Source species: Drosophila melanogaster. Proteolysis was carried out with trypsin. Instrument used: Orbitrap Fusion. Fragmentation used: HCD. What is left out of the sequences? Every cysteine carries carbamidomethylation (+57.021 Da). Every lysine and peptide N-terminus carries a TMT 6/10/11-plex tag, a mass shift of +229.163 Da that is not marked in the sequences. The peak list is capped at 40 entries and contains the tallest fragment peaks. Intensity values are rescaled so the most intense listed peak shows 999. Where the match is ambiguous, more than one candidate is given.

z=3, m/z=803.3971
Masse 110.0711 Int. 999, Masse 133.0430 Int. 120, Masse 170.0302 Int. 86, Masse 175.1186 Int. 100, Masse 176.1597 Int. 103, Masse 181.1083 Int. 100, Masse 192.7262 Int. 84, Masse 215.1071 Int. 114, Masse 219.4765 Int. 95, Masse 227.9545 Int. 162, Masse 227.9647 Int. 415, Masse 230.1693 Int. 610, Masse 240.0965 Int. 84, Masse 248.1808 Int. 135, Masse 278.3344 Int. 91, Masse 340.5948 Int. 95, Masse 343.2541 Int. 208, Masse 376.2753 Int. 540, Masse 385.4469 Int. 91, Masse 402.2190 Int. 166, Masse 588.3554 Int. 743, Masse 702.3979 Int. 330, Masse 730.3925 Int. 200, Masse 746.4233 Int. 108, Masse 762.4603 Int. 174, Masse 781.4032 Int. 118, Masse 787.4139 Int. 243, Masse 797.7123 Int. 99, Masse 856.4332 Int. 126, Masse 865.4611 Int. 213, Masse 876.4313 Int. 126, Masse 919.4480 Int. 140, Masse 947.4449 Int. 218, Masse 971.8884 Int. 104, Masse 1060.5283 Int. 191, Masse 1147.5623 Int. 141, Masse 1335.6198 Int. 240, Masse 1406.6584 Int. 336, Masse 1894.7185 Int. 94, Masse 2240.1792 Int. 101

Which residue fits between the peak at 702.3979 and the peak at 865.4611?
The residue mass of tyrosine (Y) is 163.0633, which matches the gap of 163.0632.

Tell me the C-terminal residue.
The residue is lysine (K).

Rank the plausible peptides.
  GDLTNGCISMGAHYNPDK: 99%

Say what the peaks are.
ion	m/z
Imm-H	110.0711
Imm-C(cam)	133.0430
whole tag	230.1693
y1	376.2753
b2	402.2190
y3	588.3554
y4	702.3979
b5	730.3925
b6	787.4139
precursor-NH3 3+	797.7123
y5	865.4611
a7	919.4480
b7	947.4449
b8	1060.5283
b9	1147.5623
b11	1335.6198
b12	1406.6584

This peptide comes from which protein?
Extracellular superoxide dismutase [Cu-Zn] (Sod3, Q7JR71), residues 80 to 97.

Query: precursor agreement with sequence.
Error in ppm: +1.2 (calculated m/z 803.3961).